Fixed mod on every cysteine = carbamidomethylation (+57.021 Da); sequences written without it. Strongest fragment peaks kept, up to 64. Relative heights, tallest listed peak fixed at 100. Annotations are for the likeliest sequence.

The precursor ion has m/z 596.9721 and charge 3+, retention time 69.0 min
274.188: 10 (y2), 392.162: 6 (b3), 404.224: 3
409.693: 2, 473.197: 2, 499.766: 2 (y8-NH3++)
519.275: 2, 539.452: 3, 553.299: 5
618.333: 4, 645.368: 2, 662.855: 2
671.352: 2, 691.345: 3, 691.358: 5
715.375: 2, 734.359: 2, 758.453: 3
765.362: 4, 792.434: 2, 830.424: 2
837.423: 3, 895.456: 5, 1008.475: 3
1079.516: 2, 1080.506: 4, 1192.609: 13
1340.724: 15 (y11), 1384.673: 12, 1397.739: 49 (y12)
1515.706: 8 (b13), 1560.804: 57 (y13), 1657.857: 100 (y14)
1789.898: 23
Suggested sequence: MPYGPEVIREDLDVR (prob. 0.30) or anything else (prob. 0.70)
Precursor neutral mass: 1787.894 Da

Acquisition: The proteins had been digested by trypsin. The measurements were made on timsTOF HT.